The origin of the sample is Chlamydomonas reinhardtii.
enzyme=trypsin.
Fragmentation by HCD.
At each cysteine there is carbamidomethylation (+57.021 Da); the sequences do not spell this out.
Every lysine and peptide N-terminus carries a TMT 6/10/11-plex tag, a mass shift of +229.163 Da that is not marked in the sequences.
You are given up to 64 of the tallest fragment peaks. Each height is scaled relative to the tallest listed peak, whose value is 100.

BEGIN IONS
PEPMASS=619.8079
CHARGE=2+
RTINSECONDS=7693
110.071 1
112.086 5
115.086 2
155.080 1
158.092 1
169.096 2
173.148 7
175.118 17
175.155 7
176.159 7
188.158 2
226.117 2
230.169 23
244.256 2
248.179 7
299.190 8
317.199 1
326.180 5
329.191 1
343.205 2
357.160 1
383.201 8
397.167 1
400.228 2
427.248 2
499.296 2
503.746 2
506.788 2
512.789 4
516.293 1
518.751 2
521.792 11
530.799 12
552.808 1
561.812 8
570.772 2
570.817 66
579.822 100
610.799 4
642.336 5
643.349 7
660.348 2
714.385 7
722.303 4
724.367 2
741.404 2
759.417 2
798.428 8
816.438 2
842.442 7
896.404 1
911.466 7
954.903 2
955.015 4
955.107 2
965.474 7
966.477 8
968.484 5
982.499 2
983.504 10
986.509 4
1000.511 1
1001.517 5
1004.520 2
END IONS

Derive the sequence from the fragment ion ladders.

The neutral mass is 1237.601 Da for the 2+ precursor at m/z 619.8079.

y-ion ladder, read starting at the C-terminus, from H2O plus a proton (19.018):
y1 175.118: +156.100 = R
y3 343.205: +168.087 = a gap consistent with A + P
y4 400.228: +57.023 = G
y5 499.296: +99.068 = V
y7 643.349: +144.053 = a gap consistent with G + S
y8 714.385: +71.036 = A
y9 842.442: +128.057 = Q
MH+ - last y ion: 396.17 = S(+79.97) with the terminal +229.16

For the b series, read from the N-terminus and start from a proton (1.007):
b1 397.167: +396.160 = S(+79.97) with the terminal +229.16
b? 896.404: +499.237 = an unresolved gap
Spacing between the final b ion and MH+ minus water: 324.19 = an unresolved gap

From these steps alone: S(ph)QA[gap 144.053]VG[gap 168.087]R.

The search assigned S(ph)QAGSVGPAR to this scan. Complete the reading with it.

Gap 144.053 -> GS (144.053)
Gap 168.087 -> PA (168.090)
Total: 1237.602 Da calculated, 1237.601 Da from the precursor.

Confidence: 0.99
Fragment matches:
  570.82 p-H3PO4++
  230.17 whole tag
  175.12 y1
  798.43 b7-H3PO4
  383.20 y4-NH3
  842.44 y9
  643.35 y7
  714.39 y8
  112.09 immonium R-NH3
  326.18 y3-NH3
  642.34 b5-H3PO4
  722.30 b5-H2O
  610.80 p-H2O++
  499.30 y5
  427.25 b2-H3PO4
  400.23 y4
  741.40 b6-H3PO4
  226.12 internal-GPA
  343.21 y3
  896.40 b7
  158.09 y1-NH3
  397.17 b1